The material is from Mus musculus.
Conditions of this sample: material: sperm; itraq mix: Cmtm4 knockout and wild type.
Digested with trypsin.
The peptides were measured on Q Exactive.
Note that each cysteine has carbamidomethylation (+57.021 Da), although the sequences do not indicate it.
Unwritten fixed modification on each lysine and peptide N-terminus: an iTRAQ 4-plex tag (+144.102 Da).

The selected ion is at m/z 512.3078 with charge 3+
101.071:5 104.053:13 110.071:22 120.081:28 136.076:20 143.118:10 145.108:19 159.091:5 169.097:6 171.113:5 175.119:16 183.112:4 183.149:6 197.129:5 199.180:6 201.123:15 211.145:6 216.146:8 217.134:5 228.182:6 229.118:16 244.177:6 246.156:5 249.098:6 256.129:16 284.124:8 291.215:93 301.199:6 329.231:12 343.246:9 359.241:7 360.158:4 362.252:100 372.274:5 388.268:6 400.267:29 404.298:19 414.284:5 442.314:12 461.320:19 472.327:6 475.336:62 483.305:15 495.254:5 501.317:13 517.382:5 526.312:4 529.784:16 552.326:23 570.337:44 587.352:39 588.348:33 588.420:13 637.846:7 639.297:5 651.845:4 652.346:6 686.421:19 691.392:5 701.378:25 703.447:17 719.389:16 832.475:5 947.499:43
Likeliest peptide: ALATSMLDILAK
Certainty: 0.99
Mods: only the fixed ones
Chemical formula: C63[13C]6H123N15[15N]2O19S
Calculated mass: 1533.9044 Da
Error: -1.8 ppm
Explained intensity: 61%
Cleavages seen: 11 of 11
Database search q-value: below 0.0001
Source protein: Dynein axonemal heavy chain 1 (Dnah1, E9Q8T7)
Order not shown by the fragments: none
Fragment matches: imm. M at 104.053, whole tag at 145.108, internal-LD-CO at 201.123, b1 at 216.146, internal-LD at 229.118, y1 at 291.215, b2 at 329.231, internal-MLD at 360.158, y2 at 362.252, a3 at 372.274, b3 at 400.267, y3 at 475.336, b4-H2O at 483.305, b4 at 501.317, b5-H2O at 570.337, b5 at 588.348, y4 at 588.420, y5-NH3 at 686.421, a6 at 691.392, b6-H2O at 701.378, y5 at 703.447, b6 at 719.389, b7 at 832.475, b8 at 947.499